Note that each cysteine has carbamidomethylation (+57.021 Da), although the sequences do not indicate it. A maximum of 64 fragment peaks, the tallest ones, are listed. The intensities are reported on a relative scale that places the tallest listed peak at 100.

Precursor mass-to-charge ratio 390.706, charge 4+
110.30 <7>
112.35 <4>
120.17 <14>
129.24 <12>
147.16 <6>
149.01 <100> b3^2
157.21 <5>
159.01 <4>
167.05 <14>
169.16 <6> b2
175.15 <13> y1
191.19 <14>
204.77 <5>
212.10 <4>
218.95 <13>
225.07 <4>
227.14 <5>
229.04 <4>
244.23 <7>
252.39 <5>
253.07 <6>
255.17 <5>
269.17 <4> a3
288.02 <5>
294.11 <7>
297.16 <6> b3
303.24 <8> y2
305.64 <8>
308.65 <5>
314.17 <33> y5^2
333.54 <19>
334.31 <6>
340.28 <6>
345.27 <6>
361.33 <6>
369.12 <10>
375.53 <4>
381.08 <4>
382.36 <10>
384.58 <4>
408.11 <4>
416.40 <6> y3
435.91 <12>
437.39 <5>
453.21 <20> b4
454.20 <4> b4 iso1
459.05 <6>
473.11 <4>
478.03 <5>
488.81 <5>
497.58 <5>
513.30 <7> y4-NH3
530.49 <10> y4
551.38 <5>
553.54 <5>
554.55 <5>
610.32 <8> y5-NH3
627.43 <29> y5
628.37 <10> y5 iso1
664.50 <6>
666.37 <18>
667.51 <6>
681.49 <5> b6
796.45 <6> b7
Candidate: [Gln->pyro-Glu]-QGQRLDDHPNLKR
Assignment confidence: confident
Also possible: none found
Modified residues: cyclisation to pyroglutamate on the N-terminus
Calculated mass: 1558.7964 Da
Intensity explained: 46%
Backbone bonds with an ion: 10 of 12
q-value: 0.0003
Residues the ladder does not order: Q1-G2, L5-D6

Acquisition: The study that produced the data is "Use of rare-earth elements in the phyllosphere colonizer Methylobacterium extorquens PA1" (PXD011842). organism=Methylorubrum extorquens PA1. Conditions of this sample: strain: PA1; material: bacterial cells. Proteins were subjected to digestion with trypsin. Acquired on Orbitrap Fusion with HCD. Low-resolution MS/MS; allow 0.5 m/z on fragment masses.